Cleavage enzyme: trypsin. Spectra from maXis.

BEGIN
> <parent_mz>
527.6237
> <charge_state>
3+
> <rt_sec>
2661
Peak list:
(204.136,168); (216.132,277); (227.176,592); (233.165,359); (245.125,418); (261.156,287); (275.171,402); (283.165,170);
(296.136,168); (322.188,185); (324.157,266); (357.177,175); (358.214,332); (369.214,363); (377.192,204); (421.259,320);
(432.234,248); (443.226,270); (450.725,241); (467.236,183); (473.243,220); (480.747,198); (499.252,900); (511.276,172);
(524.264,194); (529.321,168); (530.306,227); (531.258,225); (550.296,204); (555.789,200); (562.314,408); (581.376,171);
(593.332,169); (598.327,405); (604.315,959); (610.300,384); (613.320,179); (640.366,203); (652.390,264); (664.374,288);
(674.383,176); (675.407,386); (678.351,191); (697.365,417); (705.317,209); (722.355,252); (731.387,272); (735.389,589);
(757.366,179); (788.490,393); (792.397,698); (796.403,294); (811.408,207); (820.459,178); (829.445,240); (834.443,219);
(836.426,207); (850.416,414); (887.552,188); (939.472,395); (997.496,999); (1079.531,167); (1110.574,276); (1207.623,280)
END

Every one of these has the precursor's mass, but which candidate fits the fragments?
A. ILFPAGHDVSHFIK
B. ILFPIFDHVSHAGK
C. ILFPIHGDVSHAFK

Candidate B: ILFPIFDHVSHAGK. Per candidate, the matched b and y ions number 6 for A, 12 for B and 7 for C.

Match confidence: very high, 99%
Labelled peaks:
y2	204.136
b2	227.176
y3	275.171
internal SHA	296.136
internal LFP	358.214
internal PIFD	473.243
y9++	499.252
y10++	555.789
y6	598.327
y11++	604.315
internal PIFDH	610.300
y7	735.389
y8	850.416
y9	997.496
y10	1110.574
y11	1207.623